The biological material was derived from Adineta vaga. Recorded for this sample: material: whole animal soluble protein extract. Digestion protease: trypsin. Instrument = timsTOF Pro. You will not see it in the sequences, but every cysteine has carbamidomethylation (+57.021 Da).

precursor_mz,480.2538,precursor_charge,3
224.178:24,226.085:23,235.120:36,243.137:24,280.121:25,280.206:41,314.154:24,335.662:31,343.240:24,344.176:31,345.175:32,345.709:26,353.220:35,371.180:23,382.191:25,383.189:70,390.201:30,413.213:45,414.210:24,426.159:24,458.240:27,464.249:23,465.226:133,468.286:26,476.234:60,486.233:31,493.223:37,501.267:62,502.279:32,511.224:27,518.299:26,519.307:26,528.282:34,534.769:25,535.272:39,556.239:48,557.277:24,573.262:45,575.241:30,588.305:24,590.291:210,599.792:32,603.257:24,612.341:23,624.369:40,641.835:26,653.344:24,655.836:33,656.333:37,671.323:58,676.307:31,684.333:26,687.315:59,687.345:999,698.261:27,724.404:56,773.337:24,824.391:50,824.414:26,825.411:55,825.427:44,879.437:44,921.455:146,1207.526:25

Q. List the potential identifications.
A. KIEFPHPNETAR (confidence 0.99)

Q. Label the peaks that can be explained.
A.
- b2-H2O, 224.18
- PH internal, 235.12
- IE internal, 243.14
- y6-NH3++, 335.66
- y6++, 344.18
- b3-H2O, 353.22
- FPH internal, 382.19
- IEF internal, 390.20
- y4-H2O, 458.24
- b4-NH3, 501.27
- b4, 518.30
- y9++, 534.77
- y5-NH3, 573.26
- y5, 590.29
- y11++, 655.84
- y11++ M+1, 656.33
- PHPNET internal, 676.31
- y6, 687.35
- y8, 921.46

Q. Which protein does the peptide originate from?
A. AAA+ ATPase domain-containing protein (EDS130_LOCUS5966, A0A813U6N2, Adineta ricciae), residues 351 to 362; it is shared, with other genes numbering 11.

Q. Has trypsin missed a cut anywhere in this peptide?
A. The enzyme failed to cut after K1, giving a count of 1.